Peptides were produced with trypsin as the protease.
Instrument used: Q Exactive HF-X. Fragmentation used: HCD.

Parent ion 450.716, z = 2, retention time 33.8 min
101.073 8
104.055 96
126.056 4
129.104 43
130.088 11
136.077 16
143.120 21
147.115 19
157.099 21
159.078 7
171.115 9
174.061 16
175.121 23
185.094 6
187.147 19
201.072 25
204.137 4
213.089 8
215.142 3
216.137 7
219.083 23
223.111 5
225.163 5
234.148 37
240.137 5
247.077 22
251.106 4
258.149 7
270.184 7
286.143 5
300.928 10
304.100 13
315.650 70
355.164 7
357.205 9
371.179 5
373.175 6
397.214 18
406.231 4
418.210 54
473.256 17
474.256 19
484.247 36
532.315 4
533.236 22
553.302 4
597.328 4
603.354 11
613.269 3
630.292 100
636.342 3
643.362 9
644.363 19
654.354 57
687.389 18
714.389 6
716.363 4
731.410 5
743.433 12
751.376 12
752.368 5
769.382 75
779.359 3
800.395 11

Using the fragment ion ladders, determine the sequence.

With m/z 450.716 and charge 2+, the precursor has a neutral mass of 899.417 Da.

y series, C-terminal end first, starting from the mass of water plus a proton (19.018):
y1 147.115: +128.097 = K
y2 234.148: +87.033 = S
y3 397.214: +163.066 = Y
y4 484.247: +87.033 = S
y5 597.328: +113.081 = L/I
y6 654.354: +57.026 = G
y7 769.382: +115.028 = possibly D
Remaining mass between the last y ion and MH+: 131.04 = M

Stepping through the b ions from the N-terminus, beginning from a proton (1.007):
b2 247.077: +246.070 = tentatively D + M, order unknown
b3 304.100: +57.023 = G

Together the steps give M<gap 115.028>GLSYSK, with each open stretch written as its mass. Read L as L or I.

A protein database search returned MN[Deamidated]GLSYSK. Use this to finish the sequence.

The gap of 115.028 is N[Deamidated], calculated 115.027.
Whole peptide: calculated 899.406 Da, measured 899.417.

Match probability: 99%
Fragment ions: 104.06 imm(M), 129.10 y1-18, 130.09 y1-17, 136.08 imm(Y), 147.12 y1, 216.14 y2-18, 219.08 a2, 234.15 y2, 240.14 int. GLS-18, 247.08 b2, 258.15 int. GLS, 286.14 int. N[Deamidated]GL, 304.10 b3, 373.18 int. N[Deamidated]GLS, 397.21 y3, 484.25 y4, 597.33 y5, 636.34 y6-18, 654.35 y6, 751.38 y7-18, 769.38 y7